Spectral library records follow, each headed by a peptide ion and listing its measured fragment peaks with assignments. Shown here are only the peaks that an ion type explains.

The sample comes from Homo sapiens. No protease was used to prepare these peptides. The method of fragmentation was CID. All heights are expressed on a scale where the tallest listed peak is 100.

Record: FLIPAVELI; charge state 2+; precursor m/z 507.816
233.164	2	a2
243.133	1	internal EL
245.185	3	y2
261.159	8	b2
356.218	9	y3-H2O
374.228	33	y3
374.247	9	b3
473.298	1	y4
542.326	1	b5
641.397	100	b6
754.470	4	y7
770.446	8	b7
883.528	20	b8
ID confidence: very strong, 99%